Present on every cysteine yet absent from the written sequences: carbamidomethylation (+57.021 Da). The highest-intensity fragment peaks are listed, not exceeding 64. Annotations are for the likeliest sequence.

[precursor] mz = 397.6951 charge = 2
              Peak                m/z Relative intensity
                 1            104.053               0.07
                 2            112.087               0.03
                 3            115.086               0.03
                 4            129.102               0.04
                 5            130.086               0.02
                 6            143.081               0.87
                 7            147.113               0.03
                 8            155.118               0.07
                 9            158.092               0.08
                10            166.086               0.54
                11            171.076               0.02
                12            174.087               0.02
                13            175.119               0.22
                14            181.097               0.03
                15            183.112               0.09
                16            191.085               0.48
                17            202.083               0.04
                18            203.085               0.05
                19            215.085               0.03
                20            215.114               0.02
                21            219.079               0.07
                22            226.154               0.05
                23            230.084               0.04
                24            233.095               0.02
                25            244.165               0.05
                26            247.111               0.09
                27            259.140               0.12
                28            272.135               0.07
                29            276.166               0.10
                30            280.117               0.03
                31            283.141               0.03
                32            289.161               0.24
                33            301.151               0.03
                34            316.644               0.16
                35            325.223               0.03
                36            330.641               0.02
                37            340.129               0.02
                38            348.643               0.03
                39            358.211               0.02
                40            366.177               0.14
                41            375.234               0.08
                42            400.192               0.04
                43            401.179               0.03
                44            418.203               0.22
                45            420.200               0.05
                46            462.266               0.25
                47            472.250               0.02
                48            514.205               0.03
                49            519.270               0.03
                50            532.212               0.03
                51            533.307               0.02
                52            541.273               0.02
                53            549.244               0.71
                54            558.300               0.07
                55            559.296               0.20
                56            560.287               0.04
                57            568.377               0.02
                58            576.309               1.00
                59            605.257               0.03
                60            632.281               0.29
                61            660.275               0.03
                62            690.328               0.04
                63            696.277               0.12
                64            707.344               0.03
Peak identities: 104.053 is M immonium, 112.087 is R-NH3 immonium, 158.092 is y1-NH3, 175.119 is y1, 191.085 is a2, 219.079 is b2, 259.140 is y2-NH3, 276.166 is y2, 283.141 is internal-NSV-H2O, 301.151 is internal-NSV, 358.211 is y3-NH3, 375.234 is y3, 462.266 is y4, 558.300 is y5-H2O, 576.309 is y5, 690.328 is y6-NH3, 707.344 is y6
Ranking: {"SMNSVTR": "99%"}
Chemical formula: C30H55N11O12S
Calculated monoisotopic mass: 793.3752 Da
Intensity explained: 36%
Order taken from the database: none

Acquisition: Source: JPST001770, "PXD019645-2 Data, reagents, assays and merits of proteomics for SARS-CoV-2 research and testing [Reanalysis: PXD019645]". The protease here was trypsin. Acquisition was done on Orbitrap Fusion Lumos.